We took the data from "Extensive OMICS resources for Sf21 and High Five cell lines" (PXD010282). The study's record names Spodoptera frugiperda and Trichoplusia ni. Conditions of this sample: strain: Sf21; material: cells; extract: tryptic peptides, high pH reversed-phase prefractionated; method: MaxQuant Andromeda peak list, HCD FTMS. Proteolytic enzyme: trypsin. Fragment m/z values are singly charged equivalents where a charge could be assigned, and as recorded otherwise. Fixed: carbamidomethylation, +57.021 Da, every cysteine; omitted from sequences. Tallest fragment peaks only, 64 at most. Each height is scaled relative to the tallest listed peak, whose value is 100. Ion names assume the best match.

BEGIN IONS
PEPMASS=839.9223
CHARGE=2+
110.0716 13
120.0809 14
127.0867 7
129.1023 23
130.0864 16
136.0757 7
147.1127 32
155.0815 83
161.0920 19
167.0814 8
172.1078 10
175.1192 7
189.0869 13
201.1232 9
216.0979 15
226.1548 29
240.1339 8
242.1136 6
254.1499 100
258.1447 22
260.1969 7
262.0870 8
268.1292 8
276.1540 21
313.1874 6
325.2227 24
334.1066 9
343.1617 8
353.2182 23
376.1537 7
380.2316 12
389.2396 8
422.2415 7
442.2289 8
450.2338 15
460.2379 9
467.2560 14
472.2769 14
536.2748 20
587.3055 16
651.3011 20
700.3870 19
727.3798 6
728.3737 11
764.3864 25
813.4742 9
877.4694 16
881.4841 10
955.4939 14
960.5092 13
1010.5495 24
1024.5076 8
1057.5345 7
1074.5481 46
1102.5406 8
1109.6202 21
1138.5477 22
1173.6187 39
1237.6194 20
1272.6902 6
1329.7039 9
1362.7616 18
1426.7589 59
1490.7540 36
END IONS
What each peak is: 147.1127: y1 +K, 276.1540: y2 +E, 389.2396: y3 +I, 536.2748: y4 +M[Oxidation], 651.3011: y5 +D, 764.3864: y6 +L, 877.4694: y7 +I, 1024.5076: y8 +M[Oxidation], 1138.5477: y9 +N, 1237.6194: y10 +V, 1490.7540: y13 +PGV, 189.0869: b2 +TS, 343.1617: b4 +PG, 442.2289: b5 +V, 129.1023: y1-H2O, 130.0864: y1-NH3, 472.2769: y4-CH4SO, 587.3055: y5-CH4SO, 700.3870: y6-CH4SO, 813.4742: y7-CH4SO, 960.5092: y8-CH4SO, 1074.5481: y9-CH4SO, 1173.6187: y10-CH4SO, 1272.6902: y11-CH4SO, 1329.7039: y12-CH4SO, 1426.7589: y13-CH4SO, 268.1292: b3-H2O, 161.0920: a2, 258.1447: a3, 242.1136: internal-SPG, 254.1499: internal-PGV, 313.1874: internal-VVN, 353.2182: internal-PGVV, 376.1537: internal-LDM[Oxidation]
ID: TSPGVVNM[Oxidation]ILDM[Oxidation]IEK - 99%
Precursor error: -1.0 ppm | Intensity explained: 62% | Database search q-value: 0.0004 | Stretches of unproven order: T1-S2, P3-G4